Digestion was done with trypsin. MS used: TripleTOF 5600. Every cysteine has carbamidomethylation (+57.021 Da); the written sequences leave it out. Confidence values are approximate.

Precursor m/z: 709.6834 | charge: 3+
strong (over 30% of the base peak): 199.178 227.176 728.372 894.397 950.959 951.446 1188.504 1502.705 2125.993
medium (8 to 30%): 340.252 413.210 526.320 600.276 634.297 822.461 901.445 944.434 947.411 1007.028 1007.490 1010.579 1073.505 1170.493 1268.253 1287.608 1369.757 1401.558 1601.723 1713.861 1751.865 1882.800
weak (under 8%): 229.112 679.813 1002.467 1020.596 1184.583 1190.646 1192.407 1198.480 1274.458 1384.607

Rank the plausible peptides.
ILIGEVTNVDESEPFAHEK - 99%

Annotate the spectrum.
[(413.21, "y3"), (728.37, "y6"), (944.43, "y8"), (1073.51, "y9"), (1188.50, "y10"), (1287.61, "y11"), (1502.71, "y13"), (1601.72, "y14"), (894.40, "y16^2"), (950.96, "y17^2"), (634.30, "y17^3"), (1007.49, "y18^2"), (227.18, "b2"), (340.25, "b3"), (526.32, "b5"), (1170.49, "y10-18"), (1384.61, "y12-17"), (822.46, "b8-18"), (199.18, "a2"), (951.45, "y17^2 13C")]